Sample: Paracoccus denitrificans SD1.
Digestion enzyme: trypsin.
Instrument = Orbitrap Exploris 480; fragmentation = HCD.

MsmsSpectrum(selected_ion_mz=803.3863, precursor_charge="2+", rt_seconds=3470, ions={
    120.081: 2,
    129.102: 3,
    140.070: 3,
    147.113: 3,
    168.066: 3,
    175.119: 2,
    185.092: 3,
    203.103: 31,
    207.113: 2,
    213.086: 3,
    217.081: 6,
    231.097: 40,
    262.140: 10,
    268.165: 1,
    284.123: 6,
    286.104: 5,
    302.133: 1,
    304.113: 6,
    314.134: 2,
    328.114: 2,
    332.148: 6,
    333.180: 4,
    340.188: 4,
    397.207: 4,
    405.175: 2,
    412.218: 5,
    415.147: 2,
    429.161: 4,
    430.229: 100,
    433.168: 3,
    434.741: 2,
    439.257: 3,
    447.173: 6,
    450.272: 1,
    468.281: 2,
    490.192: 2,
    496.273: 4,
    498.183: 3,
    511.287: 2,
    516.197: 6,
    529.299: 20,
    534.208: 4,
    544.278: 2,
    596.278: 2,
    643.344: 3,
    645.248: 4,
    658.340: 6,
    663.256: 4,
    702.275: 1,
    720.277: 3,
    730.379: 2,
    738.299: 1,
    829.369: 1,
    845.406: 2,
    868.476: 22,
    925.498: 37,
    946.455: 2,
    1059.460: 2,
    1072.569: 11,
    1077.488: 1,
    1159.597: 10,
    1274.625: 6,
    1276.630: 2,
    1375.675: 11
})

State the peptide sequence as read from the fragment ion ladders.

The precursor sits at m/z 803.3863 with charge 2+, so the neutral mass is 1604.758 Da.

With water plus a proton (19.018) as the starting point, the y ladder from the C-terminus reads:
y1 147.113: +128.095 = K
y2 262.140: +115.027 = D
y3 333.180: +71.040 = A
y4 430.229: +97.049 = P
y5 529.299: +99.070 = V
y6 658.340: +129.041 = E
y8 868.476: +210.136 = a gap consistent with L/I + P
y9 925.498: +57.022 = G
y10 1072.569: +147.071 = F
y11 1159.597: +87.028 = S
y12 1274.625: +115.028 = D
y13 1375.675: +101.050 = T
What remains between the final y ion and the whole peptide (MH+)? 230.09 = a gap consistent with E + T, or M + V

b series, N-terminal residue first, counted from a proton (1.007):
b2 231.097: +230.090 = a gap consistent with E + T, or M + V
b3 332.148: +101.051 = T
b4 447.173: +115.025 = D
b5 534.208: +87.035 = S
b7 738.299: +204.091 = a gap consistent with F + G

Together the steps give [230.090 Da]TDSFG[210.136 Da]EVPADK, with each open stretch written as its mass.

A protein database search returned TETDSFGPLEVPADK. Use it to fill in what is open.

- TE: calculated 230.090, observed 230.090
- PL: calculated 210.137, observed 210.136
The peptide's calculated mass is 1604.757 Da.

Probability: 0.99
Identified fragments:
147.11: y1
262.14: y2
333.18: y3
430.23: y4
529.30: y5
658.34: y6
868.48: y8
434.74: y8^2
925.50: y9
1072.57: y10
1159.60: y11
1274.63: y12
1375.68: y13
231.10: b2
332.15: b3
447.17: b4
534.21: b5
738.30: b7
129.10: y1-H2O
412.22: y4-H2O
511.29: y5-H2O
213.09: b2-H2O
314.13: b3-H2O
429.16: b4-H2O
516.20: b5-H2O
663.26: b6-H2O
720.28: b7-H2O
1059.46: b10-H2O
203.10: a2
217.08: internal-TD
268.17: internal-GPL
284.12: internal-PAD
286.10: internal-TDS-H2O
304.11: internal-TDS
340.19: internal-PLE
397.21: internal-GPLE
439.26: internal-PLEV
120.08: immonium F